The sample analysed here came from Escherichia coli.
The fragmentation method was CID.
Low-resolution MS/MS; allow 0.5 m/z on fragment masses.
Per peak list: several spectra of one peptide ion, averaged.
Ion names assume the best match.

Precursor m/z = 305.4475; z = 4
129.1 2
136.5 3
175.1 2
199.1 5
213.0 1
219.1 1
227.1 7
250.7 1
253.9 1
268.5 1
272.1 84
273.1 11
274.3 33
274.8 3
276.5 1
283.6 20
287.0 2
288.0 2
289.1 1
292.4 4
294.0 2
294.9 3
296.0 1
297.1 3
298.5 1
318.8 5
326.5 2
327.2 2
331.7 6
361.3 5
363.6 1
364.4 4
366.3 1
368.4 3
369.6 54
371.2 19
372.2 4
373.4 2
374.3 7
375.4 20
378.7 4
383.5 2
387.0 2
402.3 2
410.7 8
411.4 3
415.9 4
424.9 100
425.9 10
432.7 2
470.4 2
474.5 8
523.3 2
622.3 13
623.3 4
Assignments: 175.1 = y1 +R, 272.1 = y2 +P, 371.2 = y3 +V, 292.4 = y5++ +IV, 369.6 = y10+++, 227.1 = b2 +LI, 318.8 = b6++, 375.4 = b7++ +I, 424.9 = b8++ +V, 474.5 = b9++ +V, 199.1 = a2, 283.6 = b8+++ or y5-NH3++, 372.2 = y3 M+1
Suggested sequence: LIKGSHIVVPR
Match probability: 99%
Modifications: none
Formula: C56H99N17O13
Monoisotopic mass: 1217.7608 Da
Bonds covered: 7 of 10
Source protein: Aerobic glycerol-3-phosphate dehydrogenase (glpD, P13035)
Residues whose order the peaks leave open: K3-H6